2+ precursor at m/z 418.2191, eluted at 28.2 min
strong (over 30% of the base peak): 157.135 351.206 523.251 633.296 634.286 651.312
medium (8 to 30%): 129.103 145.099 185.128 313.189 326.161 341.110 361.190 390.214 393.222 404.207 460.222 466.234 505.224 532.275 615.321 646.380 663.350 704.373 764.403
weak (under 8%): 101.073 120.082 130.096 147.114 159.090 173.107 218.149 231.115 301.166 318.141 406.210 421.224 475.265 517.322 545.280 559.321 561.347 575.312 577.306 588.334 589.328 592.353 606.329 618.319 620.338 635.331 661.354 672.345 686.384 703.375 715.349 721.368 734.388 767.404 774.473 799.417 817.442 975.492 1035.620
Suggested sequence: AIQGDGFK
Chance of being right: 0.98
Modifications: none
Formula: C37H58N10O12
Precursor error: +0.1 ppm
Neutral mass: 834.424 Da
Order taken from the database: G6-F7
Explained peaks:
101.073 immonium Q
120.082 immonium F
129.103 y1-H2O
147.114 y1
157.135 a2
185.128 b2
313.189 b3
326.161 y6++
351.206 y3
466.234 y4
523.251 y5
633.296 y6-H2O
634.286 y6-NH3
651.312 y6
764.403 y7

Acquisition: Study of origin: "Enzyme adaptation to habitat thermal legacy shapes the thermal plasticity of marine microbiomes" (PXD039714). Native proteomes of marine sediment microbial communities from sites along a latitudinal temperature gradient were analysed by shotgun proteomics. The study asks whether enzyme thermal adaptation to habitat temperature (mean annual temperature and variability) explains microbiome thermal plasticity. Sample details: organism: marine sediment microbial community; material: marine sediment proteome. Enzyme: trypsin. Data were collected on TripleTOF 5600.